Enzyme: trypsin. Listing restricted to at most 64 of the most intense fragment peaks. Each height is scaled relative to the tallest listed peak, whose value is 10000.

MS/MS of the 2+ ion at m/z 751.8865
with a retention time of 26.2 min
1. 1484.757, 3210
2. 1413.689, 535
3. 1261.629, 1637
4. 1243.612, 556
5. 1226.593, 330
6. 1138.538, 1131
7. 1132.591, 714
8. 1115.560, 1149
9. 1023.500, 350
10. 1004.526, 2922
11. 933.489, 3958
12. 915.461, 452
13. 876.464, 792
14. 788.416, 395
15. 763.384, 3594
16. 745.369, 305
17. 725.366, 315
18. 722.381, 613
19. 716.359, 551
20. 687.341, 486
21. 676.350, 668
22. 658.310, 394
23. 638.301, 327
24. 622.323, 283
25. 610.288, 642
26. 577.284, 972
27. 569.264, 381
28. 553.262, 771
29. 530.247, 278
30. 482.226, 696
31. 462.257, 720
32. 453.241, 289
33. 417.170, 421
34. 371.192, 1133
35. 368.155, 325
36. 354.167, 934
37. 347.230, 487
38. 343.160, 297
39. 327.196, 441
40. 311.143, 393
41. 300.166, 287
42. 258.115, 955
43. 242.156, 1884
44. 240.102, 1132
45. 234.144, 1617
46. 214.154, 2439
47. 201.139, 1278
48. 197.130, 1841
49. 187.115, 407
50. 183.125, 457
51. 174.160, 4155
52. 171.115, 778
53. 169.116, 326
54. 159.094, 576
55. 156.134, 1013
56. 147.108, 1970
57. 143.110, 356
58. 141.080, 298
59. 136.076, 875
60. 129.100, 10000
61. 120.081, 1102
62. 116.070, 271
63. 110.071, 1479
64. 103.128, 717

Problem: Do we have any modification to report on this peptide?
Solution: The answer is no.

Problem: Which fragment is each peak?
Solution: y2+ +SK (234.144); y3+ +I (347.230); y4+ +D (462.257); y5+ +D (577.284); y6+ +V (676.350); y7+ +S (763.384); y8+ +I (876.464); y9+ +G (933.489); y10+ +A (1004.526); y11+ +Q (1132.591); y12+ +E (1261.629); b3+ +QLE (371.192); y7-H2O+ (745.369); y11-NH3+ (1115.560); y12-H2O+ (1243.612); b3-NH3+ (354.167); b4-NH3+ (482.226); b5-NH3+ (553.262); b6-NH3+ (610.288); b7-H2O+ (722.381); b11-H2O+ (1138.538); a2+ (214.154)

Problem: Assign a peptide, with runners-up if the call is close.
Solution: QLEQAGISVDDISK
Estimated confidence: firm

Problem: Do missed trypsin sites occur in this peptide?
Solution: Zero.

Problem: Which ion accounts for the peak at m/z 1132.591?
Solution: m/z 1132.591 is labelled y11+, which refers to the last 11 residues (QAGISVDDISK), charge 1+.

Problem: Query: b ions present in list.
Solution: b3.

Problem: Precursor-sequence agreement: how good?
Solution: Error -2.6 ppm vs. calculated m/z 751.8885.